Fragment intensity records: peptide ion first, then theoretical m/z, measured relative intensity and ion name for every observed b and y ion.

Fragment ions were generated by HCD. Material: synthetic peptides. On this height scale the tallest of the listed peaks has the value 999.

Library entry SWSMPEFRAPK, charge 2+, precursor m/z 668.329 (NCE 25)
147.113/10 "y1"
244.166/70 "y2"
274.119/300 "b2"
315.203/20 "y3"
361.151/360 "b3"
422.737/120 "y7(2+)"
471.304/30 "y4"
488.258/100 "y8(2+)"
492.191/30 "b4"
531.774/220 "y9(2+)"
618.372/70 "y5"
624.813/60 "y10(2+)"
747.415/20 "y6"
844.468/999 "y7"
975.508/110 "y8"
1021.456/20 "b8"
1062.540/370 "y9"
1092.493/70 "b9"

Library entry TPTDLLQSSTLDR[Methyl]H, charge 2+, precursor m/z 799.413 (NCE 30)
156.077/100 "y1"
199.108/160 "b2"
300.155/50 "b3"
326.194/200 "y2"
415.182/440 "b4"
441.220/100 "y3"
479.241/20 "y8(2+)"
528.266/410 "b5"
535.783/40 "y9(2+)"
554.305/80 "y4"
592.325/60 "y10(2+)"
641.350/230 "b6"
649.839/70 "y11(2+)"
655.352/130 "y5"
700.362/110 "y12(2+)"
721.878/80 "b13(2+)"
742.384/290 "y6"
748.889/330 "y13(2+)"
769.409/110 "b7"
829.416/889 "y7"
856.441/30 "b8"
957.475/999 "y8"
1070.559/719 "y9"
1183.643/220 "y10"
1272.632/20 "b12"
1298.670/160 "y11"
1399.718/170 "y12"
1442.749/40 "b13"

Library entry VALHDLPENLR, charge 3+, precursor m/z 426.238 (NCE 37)
171.113/120 "b2"
175.119/440 "y1"
211.132/20 "b4(2+)"
268.645/60 "b5(2+)"
284.197/10 "b3"
288.203/150 "y2"
314.674/150 "y5(2+)"
402.246/549 "y3"
421.256/70 "b4"
497.259/200 "y8(2+)"
531.289/559 "y4"
536.283/380 "b5"
628.341/999 "y5"
649.367/120 "b6"
741.425/519 "y6"
856.452/440 "y7"
993.511/50 "y8"

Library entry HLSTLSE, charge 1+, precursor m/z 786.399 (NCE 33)
148.060/10 "y1"
235.092/50 "y2"
251.150/999 "b2"
338.182/150 "b3"
348.177/30 "y3"
439.230/120 "b4"
536.256/20 "y5"
552.314/140 "b5"
639.346/40 "b6"
649.340/20 "y6"

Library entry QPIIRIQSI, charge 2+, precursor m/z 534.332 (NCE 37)
132.102/300 "y1"
219.134/300 "y2"
347.193/20 "y3"
361.240/20 "b6(2+)"
425.269/70 "b7(2+)"
460.277/40 "y4"
468.785/699 "b8(2+)"
616.378/490 "y5"
721.472/120 "b6"
729.462/709 "y6"
842.546/999 "y7"
939.599/120 "y8"

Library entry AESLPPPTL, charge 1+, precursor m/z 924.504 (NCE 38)
201.087/70 "b2"
233.150/90 "y2"
288.119/80 "b3"
330.202/250 "y3"
427.255/999 "y4"
524.308/350 "y5"

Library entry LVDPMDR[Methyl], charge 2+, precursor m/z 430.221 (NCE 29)
189.135/120 "y1"
213.160/140 "b2"
266.631/110 "y4(2+)"
304.162/20 "y2"
324.145/20 "y5(2+)"
328.187/60 "b3"
435.202/40 "y3"
532.255/999 "y4"
647.282/529 "y5"
746.350/100 "y6"

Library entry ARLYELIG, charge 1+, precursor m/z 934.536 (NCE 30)
228.146/300 "b2"
341.230/220 "b3"
633.336/999 "b5"
746.420/519 "b6"
859.504/769 "b7"

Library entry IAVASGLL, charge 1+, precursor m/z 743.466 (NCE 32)
132.102/20 "y1"
185.128/769 "b2"
245.186/140 "y2"
284.197/999 "b3"
302.207/60 "y3"
355.234/330 "b4"
389.239/150 "y4"
442.266/420 "b5"
460.277/180 "y5"
499.287/759 "b6"
559.345/80 "y6"
612.372/220 "b7"
630.382/20 "y7"

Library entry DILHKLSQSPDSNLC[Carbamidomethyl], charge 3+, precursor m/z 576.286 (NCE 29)
179.048/999 "y1"
229.118/70 "b2"
292.133/130 "y2"
342.202/10 "b3"
479.261/40 "b4"
511.785/30 "b9(2+)"
560.311/10 "b10(2+)"
607.356/20 "b5"
617.825/160 "b11(2+)"
661.341/90 "b12(2+)"
718.362/390 "b13(2+)"
720.440/30 "b6"
774.904/170 "b14(2+)"
807.472/10 "b7"
935.531/20 "b8"
1022.563/40 "b9"

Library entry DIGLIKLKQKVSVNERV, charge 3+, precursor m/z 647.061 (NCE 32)
118.086/20 "y1"
229.118/300 "b2"
274.187/70 "y2"
286.140/559 "b3"
399.224/230 "b4"
465.772/80 "y8(2+)"
512.308/50 "b5"
517.273/140 "y4"
529.801/40 "y9(2+)"
569.371/160 "b10(2+)"
593.849/130 "y10(2+)"
616.341/140 "y5"
618.906/150 "b11(2+)"
650.391/220 "y11(2+)"
662.422/20 "b12(2+)"
703.373/939 "y6"
711.956/20 "b13(2+)"
714.438/460 "y12(2+)"
753.487/70 "b7"
770.980/460 "y13(2+)"
802.442/549 "y7"
827.522/110 "y14(2+)"
833.499/20 "b15(2+)"
856.033/999 "y15(2+)"
881.582/50 "b8"
930.537/230 "y8"
1058.595/140 "y9"
1186.690/80 "y10"
1299.774/40 "y11"

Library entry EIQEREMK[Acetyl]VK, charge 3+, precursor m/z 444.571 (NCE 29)
147.113/260 "y1"
243.134/10 "b2"
246.181/120 "y2"
416.287/130 "y3"
416.739/310 "y6(2+)"
481.260/729 "y7(2+)"
545.290/999 "y8(2+)"
547.327/70 "y4"
601.832/90 "y9(2+)"
676.370/40 "y5"

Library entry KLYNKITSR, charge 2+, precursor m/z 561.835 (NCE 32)
175.119/150 "y1"
242.186/80 "b2"
359.714/40 "y6(2+)"
363.199/140 "y3"
405.250/70 "b3"
441.246/140 "y7(2+)"
476.283/260 "y4"
497.788/220 "y8(2+)"
519.293/40 "b4"
604.378/240 "y5"
718.421/410 "y6"
881.484/999 "y7"
994.568/400 "y8"